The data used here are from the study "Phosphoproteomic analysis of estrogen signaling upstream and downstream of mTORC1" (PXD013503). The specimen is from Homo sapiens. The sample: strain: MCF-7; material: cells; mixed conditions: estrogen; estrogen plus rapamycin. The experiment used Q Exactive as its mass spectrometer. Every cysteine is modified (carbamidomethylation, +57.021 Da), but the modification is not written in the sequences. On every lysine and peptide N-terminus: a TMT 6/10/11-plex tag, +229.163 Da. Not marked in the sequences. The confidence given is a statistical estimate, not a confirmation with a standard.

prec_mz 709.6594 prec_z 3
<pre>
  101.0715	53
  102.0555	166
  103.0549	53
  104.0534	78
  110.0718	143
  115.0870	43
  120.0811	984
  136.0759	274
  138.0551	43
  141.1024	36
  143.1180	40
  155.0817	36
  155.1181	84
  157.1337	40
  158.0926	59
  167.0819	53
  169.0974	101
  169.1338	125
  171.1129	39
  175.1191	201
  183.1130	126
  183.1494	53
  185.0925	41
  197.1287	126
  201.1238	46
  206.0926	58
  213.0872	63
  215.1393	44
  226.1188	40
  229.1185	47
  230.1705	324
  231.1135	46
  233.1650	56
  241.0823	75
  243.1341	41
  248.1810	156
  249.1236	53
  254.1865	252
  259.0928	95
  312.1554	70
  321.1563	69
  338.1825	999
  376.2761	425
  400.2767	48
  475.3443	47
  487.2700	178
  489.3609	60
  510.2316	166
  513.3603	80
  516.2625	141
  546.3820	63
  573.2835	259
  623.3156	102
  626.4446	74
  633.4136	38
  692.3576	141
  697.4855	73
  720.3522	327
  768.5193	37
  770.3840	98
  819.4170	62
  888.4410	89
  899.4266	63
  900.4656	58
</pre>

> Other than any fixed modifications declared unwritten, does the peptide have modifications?
Yes, it carries phosphorylation on S7.

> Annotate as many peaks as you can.
y1 175.1191; y2 338.1825; y4 510.2316; y5 623.3156; y6 770.3840; y7 899.4266; b3 516.2625; b4 573.2835; b5 720.3522; b6 819.4170; y1-NH3 158.0926; y2-NH3 321.1563; b7-H3PO4 888.4410; a5 692.3576; int(LG-CO) 143.1180; int(LG) 171.1129; int(LE-CO) 215.1393; int(EE-H2O) 241.0823; int(LE) 243.1341; int(EE) 259.0928; Imm-E 102.0555; Imm-F 120.0811; Imm-Y 136.0759; intact tag 230.1705

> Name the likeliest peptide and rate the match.
1. NGDGFVS[Phospho]LEEFLGDYR | 99%

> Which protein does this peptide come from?
Reticulocalbin-2 (RCN2, Q14257), residues 201 to 216.

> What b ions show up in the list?
b3, b4, b5 and b6.

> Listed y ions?
y1, y2, y4, y5, y6 and y7.

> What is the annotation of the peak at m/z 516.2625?
The identity of the m/z 516.2625 peak is b3: the first 3 residues (NGD), charge 1+.